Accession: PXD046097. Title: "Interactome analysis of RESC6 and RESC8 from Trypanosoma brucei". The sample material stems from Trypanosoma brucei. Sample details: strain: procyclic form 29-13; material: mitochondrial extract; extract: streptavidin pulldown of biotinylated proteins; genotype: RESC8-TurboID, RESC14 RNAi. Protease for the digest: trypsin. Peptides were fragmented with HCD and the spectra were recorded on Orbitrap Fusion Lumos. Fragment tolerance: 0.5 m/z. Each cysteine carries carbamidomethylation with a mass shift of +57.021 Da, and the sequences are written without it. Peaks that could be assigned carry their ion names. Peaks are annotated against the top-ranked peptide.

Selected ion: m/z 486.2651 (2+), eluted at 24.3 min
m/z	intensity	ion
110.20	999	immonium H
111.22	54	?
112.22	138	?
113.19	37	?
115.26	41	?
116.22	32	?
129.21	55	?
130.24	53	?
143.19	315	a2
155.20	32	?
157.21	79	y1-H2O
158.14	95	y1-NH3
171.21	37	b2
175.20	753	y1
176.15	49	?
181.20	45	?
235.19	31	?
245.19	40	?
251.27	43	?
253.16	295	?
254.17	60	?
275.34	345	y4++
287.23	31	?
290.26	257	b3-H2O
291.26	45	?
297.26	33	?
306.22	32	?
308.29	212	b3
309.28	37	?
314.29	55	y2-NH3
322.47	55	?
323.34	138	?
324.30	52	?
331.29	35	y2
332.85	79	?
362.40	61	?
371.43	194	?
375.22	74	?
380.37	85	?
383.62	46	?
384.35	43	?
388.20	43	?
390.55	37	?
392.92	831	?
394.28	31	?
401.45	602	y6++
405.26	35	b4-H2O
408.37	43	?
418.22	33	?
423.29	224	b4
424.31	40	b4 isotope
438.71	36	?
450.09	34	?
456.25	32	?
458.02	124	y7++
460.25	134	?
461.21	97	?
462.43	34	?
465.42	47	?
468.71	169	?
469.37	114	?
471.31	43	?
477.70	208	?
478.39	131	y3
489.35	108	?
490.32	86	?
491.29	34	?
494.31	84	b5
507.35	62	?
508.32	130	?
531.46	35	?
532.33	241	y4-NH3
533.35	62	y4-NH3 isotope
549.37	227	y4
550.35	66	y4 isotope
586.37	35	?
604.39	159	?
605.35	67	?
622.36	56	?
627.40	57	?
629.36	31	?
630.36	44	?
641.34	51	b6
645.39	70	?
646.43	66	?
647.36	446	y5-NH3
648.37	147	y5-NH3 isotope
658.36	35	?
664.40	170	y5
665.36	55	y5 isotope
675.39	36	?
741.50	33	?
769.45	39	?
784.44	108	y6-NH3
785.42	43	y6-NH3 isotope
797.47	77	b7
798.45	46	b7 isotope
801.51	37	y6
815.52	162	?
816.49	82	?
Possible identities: {"GLHDAFRR": "confident, 99%"}
Molecular formula: C42H66N16O11
Mass error: +6.1 ppm
Explained intensity: 53%
Bonds covered: 7 of 7
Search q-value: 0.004
Measured neutral mass: 970.516 Da